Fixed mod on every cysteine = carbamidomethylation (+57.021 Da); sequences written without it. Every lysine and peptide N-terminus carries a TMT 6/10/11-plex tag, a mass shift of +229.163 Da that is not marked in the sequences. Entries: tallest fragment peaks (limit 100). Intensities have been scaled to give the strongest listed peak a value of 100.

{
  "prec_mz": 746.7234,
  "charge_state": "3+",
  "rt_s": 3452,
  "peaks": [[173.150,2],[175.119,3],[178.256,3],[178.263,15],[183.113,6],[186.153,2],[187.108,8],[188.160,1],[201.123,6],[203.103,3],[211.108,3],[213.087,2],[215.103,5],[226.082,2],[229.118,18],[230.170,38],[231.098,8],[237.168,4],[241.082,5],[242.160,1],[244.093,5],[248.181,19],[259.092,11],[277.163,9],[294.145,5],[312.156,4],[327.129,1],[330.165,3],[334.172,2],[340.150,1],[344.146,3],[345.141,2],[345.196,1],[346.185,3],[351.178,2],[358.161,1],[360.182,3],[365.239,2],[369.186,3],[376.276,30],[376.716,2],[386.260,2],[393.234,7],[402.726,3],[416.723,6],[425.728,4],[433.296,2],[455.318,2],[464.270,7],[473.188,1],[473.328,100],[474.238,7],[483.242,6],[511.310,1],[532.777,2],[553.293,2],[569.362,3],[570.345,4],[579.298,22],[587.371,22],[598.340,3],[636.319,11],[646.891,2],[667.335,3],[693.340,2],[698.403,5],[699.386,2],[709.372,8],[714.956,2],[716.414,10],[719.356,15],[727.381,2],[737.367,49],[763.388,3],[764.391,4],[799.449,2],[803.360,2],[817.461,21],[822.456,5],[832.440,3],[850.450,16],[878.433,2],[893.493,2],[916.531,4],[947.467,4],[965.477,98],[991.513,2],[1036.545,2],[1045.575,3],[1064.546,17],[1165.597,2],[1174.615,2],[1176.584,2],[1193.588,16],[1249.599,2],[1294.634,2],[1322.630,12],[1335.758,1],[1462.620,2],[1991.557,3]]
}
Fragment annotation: 376.276: y1 +K | 473.328: y2 +P | 237.168: y2 2+ | 587.371: y3 +N | 716.414: y4 +E | 817.461: y5 +T | 916.531: y6 +V | 1045.575: y7 +E | 1174.615: y8 +E | 393.234: b1 +Y | 464.270: b2 +A | 579.298: b3 +D | 636.319: b4 +G | 737.367: b5 +T | 850.450: b6 +I | 965.477: b7 +D | 1064.546: b8 +V | 1193.588: b9 +E | 1322.630: b10 +E | 455.318: y2-H2O | 569.362: y3-H2O | 570.345: y3-NH3 | 698.403: y4-H2O | 699.386: y4-NH3 | 799.449: y5-H2O | 719.356: b5-H2O | 832.440: b6-H2O | 947.467: b7-H2O | 365.239: a1 | 709.372: a5 | 822.456: a6 | 1036.545: a8 | 1165.597: a9 | 1294.634: a10 | 183.113: VT-H2O internal | 187.108: DV-CO internal | 201.123: VT internal | 203.103: TE-CO internal | 213.087: TE-H2O internal | 215.103: DV internal | 226.082: EN-H2O internal | 229.118: ID internal | 231.098: TE internal | 241.082: EE-H2O internal | 244.093: EN internal | 259.092: EE internal | 312.156: TID-H2O internal | 327.129: TEN-H2O internal | 330.165: TID internal | 340.150: VEE-H2O internal | 344.146: DVE internal | 345.141: TEN internal | 358.161: VEE internal | 473.188: DVEE internal | 230.170: intact tag
Potential peptides: {"YADGTIDVEEVTENPK": 0.99}
Monoisotopic mass: 2237.1469 Da
Matched intensity: 81%
Bonds covered: 15 of 15
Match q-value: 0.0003

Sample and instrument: Sample origin: Cricetulus griseus. Recorded for this sample: tmt channels: CHO-K1-IgG cells, CHL-YN-IgG cells, lung tissue (triplicates); fraction: 23. The digest was prepared with trypsin. Spectra from Orbitrap Fusion Lumos, fragmentation method HCD.